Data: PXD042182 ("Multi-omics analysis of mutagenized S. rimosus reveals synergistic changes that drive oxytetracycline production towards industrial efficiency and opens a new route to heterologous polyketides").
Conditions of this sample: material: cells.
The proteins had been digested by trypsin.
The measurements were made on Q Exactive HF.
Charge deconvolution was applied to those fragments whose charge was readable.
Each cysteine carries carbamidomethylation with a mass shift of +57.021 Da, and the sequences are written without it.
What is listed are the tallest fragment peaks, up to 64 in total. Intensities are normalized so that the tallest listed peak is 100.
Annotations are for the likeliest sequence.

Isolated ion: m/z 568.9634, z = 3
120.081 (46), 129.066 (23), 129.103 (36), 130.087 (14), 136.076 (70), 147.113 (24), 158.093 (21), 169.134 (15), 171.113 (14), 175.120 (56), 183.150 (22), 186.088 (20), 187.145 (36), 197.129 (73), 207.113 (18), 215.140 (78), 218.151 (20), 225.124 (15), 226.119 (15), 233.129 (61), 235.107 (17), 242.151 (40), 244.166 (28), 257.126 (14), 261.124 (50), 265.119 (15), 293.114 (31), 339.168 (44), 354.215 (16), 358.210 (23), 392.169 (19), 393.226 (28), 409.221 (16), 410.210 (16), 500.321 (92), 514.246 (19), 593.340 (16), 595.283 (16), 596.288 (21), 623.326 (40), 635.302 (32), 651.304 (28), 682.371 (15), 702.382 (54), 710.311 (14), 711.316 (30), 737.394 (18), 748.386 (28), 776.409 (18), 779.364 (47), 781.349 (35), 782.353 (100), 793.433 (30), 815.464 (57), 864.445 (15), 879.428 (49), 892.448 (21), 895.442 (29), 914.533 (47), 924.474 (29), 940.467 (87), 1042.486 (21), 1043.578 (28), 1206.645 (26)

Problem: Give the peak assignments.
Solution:
  147.11 y1
  500.32 y4
  702.38 y6
  815.46 y7
  914.53 y8
  1043.58 y9
  1206.65 y10
  129.10 y1-H2O
  130.09 y1-NH3
  242.15 y4-NH3²⁺
  225.12 b2-H2O
  339.17 b3-H2O
  215.14 a2
  257.13 internal-NAA
  354.22 internal-PQK
  136.08 immonium Y

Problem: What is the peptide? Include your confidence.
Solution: EINAAYEVLSDPQKK, 0.99

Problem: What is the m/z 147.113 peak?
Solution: Ion: y1. m/z: 147.113. Corresponds to the last residue (K), charge 1+.

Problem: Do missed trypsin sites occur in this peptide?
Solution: The number of missed sites is 1: after K14.

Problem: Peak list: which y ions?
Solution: y1, y4, y6, y7, y8, y9 and y10.

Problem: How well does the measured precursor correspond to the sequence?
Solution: The expected m/z is 568.9649, making the error -2.7 ppm.